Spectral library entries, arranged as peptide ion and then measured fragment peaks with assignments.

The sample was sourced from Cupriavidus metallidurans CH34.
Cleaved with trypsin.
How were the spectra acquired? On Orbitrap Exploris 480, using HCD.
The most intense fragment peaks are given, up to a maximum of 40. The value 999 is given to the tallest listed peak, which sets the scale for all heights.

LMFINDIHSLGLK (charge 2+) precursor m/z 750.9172
155.1182 189
157.1335 151
169.1334 530
181.0970 501
183.1127 219
183.1490 109
185.1288 168
187.0716 316
200.1391 946
203.1206 148
211.1078 105
217.1364 686 a2
228.1337 478
233.1652 247
245.1313 645 b2
251.1208 130
286.1398 167
300.1550 322
392.2007 199 b3
405.2477 204
417.2444 153
492.3165 155
517.3331 153 y5
654.3926 224 y6
678.3827 139
695.4089 119
730.3742 174
737.3555 105
740.4132 108
767.4809 140 y7
809.4890 999
861.4167 172
908.5527 151
996.5440 433 y9
1023.5773 243
1049.4991 120
1094.6167 281
1109.6306 273 y10
1256.7069 209 y11
1276.6230 178
Est. probability: 99%

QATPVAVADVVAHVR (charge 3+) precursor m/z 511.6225
152.0567 135
155.0813 334
169.1333 746 internal PV-CO
171.1130 441 internal VA
172.1083 203 a2
175.1186 470 y1
183.0760 208 b2-NH3
187.1055 123
197.1281 673 internal PV
200.1030 297 b2
206.1259 172 y3^2
241.6443 201 y4^2
268.1655 572 internal PVA
274.1878 157 y2
280.1671 125
283.1380 218 b3-H2O
284.1245 145 b3-NH3
286.1391 160 internal VAD
301.1507 154 b3
384.4978 131
398.2294 124 y7^2
411.2480 267 y3
411.5714 185
433.7464 200 y8^2
479.2578 180 b5-H2O
482.2832 961 y4
504.2536 153
550.2967 554 b6-H2O
553.2934 165
568.3179 161 b6
581.3541 879 y5
680.4158 622 y6
795.4518 648 y7
835.4282 295 b9-H2O
849.4514 142 y8-NH3
866.4799 999 y8
965.5389 352 y9
1036.5868 455 y10
1038.6124 135
1135.6532 137 y11
Est. probability: 99%

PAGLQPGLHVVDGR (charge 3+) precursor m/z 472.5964
155.0816 89 internal PG
158.0936 61 y1-NH3
169.0970 256 b2
171.1125 137 internal GL
173.1285 56
175.1187 142 y1
201.1233 81
204.1337 72
209.1394 87 internal HV-CO
226.1185 255 b3
232.1401 958 y2
237.1350 63 internal HV
242.1490 210 internal LQ
259.1761 67
291.1673 64
299.1702 69 internal GLQ
311.2071 92 a4
339.2043 74 b4
341.6846 190 y6^2
347.1668 76 y3
377.2287 63
392.2115 76
405.2228 75 internal PGLH
422.2439 55
426.7381 51 y8^2
446.2344 242 y4
467.2607 103 b5
475.2630 454 y9^2
504.2911 80 internal PGLHV
530.2852 139 y10-H2O^2
530.7839 298 y10-NH3^2
545.3021 379 y5
682.3624 295 y6
718.3900 105
795.4523 51 y7
829.4203 54
852.4699 131 y8
932.5023 70 y9-NH3
949.5204 999 y9
1060.5555 49 y10-NH3
Est. probability: 99%

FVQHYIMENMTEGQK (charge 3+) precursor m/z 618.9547
158.0923 163
173.0921 155
175.1189 999
186.0885 118
201.1234 417
219.1488 320 a2
234.1442 178
254.1145 116
272.1244 190
276.1667 195
289.1329 507
301.1299 127
306.1601 114
314.2063 375
315.1636 122 y3-NH3
332.1931 325 y3
335.1933 364
345.2230 177
358.2144 171
368.2000 139
380.7098 179
402.2175 253
435.2617 138
461.2344 285 y4
473.2413 108
512.2625 159 b4
531.2868 549
562.2803 465 y5
601.3400 253
602.3343 283
646.3181 487
675.3204 401 b5
688.3241 162
693.3203 164 y6
759.3857 101
788.4072 320 b6
807.3636 108 y7
919.4256 139
937.4163 112
1163.5461 109
Est. probability: 99%